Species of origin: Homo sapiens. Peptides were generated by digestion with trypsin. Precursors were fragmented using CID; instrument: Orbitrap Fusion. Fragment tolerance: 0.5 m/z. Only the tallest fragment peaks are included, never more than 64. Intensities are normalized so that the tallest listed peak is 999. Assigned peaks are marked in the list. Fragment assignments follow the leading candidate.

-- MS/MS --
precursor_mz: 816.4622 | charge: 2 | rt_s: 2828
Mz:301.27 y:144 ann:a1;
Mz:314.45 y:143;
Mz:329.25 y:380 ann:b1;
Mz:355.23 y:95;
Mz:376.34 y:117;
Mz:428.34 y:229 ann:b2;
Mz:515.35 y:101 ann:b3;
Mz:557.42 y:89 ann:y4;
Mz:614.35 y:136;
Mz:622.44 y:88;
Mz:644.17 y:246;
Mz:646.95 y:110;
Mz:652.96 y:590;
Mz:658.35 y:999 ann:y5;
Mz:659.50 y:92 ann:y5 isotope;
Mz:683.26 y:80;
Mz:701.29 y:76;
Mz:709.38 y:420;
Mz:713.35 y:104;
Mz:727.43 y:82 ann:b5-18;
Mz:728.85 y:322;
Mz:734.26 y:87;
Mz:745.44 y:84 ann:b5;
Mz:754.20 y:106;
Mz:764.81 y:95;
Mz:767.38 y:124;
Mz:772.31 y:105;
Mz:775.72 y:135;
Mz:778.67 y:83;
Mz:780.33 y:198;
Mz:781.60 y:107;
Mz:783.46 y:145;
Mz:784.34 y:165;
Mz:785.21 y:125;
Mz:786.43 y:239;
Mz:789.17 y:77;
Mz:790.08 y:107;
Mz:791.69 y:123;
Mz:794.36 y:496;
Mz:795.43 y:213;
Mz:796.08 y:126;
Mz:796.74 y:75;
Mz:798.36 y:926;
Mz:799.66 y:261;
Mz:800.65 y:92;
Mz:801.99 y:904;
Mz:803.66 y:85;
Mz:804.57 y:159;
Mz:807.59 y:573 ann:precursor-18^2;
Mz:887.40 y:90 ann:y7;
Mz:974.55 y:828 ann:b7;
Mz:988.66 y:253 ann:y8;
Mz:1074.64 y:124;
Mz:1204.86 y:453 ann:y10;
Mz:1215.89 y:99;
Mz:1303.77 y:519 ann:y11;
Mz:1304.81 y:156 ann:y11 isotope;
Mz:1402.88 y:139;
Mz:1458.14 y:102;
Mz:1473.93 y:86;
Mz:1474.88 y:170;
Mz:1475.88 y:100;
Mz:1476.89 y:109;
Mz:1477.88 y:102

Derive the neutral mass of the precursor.
1630.910 Da; that is (m/z − 1.00728) times 2.

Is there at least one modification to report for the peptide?
Yes, record a TMT 6/10/11-plex tag on the N-terminus and acetylation on K9.

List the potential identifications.
[TMT6plex]-VVSETNDTK[Acetyl]VLR
Probability: 99%

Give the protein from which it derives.
Keratin, type I cytoskeletal 18 (KRT18, P05783), residues 418 to 429.

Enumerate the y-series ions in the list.
y4, y5, y7, y8, y10 and y11.

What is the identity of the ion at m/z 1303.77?
The peak at m/z 1303.77 is y11: the last 11 residues (VSETNDTKVLR), charge 1+.